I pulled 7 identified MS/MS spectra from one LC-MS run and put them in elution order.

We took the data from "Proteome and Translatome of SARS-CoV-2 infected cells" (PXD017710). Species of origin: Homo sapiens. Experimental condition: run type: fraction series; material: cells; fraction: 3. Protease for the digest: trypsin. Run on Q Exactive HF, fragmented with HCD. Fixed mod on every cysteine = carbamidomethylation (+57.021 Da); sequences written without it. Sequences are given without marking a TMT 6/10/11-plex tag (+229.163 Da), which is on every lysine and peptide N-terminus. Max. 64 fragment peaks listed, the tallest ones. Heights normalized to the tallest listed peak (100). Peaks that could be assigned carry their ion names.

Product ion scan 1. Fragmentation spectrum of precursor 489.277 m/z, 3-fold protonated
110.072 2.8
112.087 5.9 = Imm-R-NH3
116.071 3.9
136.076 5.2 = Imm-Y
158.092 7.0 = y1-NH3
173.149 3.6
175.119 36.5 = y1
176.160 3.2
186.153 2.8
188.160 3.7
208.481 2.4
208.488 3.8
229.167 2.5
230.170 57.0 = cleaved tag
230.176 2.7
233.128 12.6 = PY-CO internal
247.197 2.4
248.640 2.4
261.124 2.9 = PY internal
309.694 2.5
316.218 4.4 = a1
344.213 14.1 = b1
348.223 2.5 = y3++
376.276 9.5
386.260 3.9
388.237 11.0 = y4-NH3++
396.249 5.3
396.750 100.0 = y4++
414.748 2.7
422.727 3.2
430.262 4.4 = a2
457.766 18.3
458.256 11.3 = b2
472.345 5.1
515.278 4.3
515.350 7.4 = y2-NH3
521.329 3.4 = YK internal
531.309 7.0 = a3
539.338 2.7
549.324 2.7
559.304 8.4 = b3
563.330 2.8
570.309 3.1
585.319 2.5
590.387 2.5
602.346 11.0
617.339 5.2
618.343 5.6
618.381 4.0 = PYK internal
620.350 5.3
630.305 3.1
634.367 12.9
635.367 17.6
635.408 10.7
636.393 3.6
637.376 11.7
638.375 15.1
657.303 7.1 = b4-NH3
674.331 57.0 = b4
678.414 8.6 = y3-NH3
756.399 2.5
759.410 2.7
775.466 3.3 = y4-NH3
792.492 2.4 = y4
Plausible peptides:
  NNTDPYKR - very high, 99%

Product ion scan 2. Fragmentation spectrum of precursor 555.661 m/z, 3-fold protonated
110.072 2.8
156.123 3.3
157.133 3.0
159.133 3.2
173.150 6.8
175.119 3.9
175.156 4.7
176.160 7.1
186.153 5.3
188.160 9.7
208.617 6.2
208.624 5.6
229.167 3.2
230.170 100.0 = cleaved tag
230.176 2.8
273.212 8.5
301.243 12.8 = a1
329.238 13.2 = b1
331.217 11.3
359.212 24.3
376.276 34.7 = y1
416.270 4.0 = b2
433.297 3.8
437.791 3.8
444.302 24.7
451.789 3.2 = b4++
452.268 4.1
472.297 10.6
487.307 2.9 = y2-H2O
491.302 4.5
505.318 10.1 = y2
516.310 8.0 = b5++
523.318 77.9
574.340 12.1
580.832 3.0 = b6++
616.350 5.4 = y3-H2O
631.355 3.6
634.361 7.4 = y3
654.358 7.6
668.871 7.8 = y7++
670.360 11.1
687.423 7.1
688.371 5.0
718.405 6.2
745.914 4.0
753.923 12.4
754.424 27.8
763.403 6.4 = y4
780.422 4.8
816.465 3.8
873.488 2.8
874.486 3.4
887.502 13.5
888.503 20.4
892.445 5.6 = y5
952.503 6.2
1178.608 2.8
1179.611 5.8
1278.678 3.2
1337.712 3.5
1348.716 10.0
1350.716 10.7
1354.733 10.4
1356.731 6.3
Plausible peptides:
  VSKEEEEK - very high, 99%

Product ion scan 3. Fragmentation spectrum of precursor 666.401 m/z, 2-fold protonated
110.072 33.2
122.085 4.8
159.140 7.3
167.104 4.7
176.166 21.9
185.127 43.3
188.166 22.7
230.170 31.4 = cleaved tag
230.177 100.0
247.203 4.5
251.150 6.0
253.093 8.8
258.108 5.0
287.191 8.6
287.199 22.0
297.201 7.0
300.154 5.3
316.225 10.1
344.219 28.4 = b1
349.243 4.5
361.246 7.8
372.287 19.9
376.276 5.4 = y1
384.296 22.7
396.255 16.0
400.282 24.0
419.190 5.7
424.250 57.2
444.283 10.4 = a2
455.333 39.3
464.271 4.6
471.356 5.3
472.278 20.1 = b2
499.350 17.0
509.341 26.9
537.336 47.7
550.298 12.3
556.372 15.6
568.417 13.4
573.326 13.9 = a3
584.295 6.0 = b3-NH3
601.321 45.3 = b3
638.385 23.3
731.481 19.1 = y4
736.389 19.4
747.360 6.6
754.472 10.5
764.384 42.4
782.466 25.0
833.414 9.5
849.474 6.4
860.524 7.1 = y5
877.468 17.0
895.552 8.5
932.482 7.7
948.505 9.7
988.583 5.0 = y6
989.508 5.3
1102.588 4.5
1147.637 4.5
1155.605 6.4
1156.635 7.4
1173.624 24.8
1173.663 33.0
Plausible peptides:
  NQELLEK - high, 85%

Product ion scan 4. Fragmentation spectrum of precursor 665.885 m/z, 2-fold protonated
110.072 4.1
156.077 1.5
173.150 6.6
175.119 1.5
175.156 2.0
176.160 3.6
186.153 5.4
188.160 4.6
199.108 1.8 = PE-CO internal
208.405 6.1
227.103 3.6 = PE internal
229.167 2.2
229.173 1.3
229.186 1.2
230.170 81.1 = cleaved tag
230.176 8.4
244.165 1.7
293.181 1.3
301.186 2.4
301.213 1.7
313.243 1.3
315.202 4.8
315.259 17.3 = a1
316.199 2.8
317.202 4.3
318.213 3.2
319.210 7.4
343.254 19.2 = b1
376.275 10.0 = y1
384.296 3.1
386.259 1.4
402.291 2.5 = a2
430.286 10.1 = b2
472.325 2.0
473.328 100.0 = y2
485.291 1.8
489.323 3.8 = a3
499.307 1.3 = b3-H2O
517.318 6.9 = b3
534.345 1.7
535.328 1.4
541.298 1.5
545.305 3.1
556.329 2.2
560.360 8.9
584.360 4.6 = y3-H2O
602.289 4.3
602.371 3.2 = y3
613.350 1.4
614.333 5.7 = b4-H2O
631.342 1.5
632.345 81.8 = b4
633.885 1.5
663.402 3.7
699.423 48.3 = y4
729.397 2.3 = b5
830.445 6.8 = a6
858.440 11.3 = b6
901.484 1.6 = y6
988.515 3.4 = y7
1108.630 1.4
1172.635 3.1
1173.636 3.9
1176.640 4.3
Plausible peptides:
  LSSDPEPK - very high, 99%

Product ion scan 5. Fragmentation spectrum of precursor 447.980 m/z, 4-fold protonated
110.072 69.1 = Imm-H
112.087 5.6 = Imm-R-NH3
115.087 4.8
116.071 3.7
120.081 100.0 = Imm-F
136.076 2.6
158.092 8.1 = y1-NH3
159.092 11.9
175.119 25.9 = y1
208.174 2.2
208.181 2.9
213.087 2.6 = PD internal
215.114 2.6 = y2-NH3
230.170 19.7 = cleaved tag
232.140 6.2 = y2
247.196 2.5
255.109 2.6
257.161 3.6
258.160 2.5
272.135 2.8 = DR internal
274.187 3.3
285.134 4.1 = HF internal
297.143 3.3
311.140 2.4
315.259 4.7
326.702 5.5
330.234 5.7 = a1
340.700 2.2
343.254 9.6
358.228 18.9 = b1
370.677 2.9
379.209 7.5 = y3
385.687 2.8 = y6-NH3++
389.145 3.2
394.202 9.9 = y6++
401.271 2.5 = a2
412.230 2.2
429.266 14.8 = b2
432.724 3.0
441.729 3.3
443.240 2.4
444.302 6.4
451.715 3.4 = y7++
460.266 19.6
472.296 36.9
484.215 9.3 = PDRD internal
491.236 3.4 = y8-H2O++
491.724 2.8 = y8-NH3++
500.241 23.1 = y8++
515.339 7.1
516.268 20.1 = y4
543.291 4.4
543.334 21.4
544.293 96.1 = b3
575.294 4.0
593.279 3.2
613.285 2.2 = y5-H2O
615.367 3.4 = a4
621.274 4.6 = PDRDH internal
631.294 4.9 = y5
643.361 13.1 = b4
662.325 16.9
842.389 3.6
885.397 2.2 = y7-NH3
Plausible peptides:
  QADVFPDRDHFGR - very high, 99%
Looks chimeric with: LEAHSDWVR/3 at m/z 447.91, with 274.187 y2; 460.266 y3; 472.296 b2; 543.334 b3; 575.294 y4; 662.325 y5

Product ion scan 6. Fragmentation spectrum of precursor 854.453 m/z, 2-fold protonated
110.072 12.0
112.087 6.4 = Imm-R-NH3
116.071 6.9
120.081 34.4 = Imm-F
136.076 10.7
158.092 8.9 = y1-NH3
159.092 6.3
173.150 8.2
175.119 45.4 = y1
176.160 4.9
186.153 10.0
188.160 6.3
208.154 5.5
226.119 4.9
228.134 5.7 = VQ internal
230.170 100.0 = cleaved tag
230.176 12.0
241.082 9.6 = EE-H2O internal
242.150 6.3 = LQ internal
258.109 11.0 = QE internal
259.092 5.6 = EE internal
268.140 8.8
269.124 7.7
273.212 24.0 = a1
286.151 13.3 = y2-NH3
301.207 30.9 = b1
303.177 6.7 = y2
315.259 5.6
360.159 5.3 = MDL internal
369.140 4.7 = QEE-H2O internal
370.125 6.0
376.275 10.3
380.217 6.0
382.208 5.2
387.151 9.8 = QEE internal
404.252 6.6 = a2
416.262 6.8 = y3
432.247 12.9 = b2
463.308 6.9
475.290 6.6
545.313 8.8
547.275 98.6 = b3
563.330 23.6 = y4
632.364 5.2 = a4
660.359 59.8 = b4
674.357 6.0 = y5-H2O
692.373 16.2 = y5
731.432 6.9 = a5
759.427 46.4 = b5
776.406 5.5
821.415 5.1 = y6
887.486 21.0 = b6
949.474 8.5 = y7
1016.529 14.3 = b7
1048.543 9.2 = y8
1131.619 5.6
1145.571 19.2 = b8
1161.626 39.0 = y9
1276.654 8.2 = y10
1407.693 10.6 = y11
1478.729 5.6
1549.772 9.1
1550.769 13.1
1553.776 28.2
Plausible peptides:
  AMDLVQEEFLQR - very high, 99%

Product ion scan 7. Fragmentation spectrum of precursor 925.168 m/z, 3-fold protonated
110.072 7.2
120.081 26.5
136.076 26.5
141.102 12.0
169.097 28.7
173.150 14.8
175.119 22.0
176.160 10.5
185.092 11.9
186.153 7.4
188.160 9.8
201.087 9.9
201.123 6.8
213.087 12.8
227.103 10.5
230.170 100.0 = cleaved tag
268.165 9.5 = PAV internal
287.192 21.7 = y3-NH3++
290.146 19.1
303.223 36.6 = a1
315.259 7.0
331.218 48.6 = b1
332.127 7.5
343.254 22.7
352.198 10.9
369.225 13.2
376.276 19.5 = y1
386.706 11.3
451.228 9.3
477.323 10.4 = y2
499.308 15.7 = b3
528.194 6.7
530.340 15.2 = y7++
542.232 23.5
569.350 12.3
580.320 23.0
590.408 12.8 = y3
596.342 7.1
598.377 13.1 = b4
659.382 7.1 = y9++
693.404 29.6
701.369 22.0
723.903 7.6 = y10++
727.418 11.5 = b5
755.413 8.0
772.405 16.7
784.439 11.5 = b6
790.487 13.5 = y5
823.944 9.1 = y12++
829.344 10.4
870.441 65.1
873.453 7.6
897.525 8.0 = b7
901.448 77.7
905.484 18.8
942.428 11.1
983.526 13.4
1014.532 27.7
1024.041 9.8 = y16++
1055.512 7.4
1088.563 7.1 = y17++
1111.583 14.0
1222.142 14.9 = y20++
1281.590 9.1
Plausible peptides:
  TPAVEGLTEAEEEELRAELTK - very high, 99%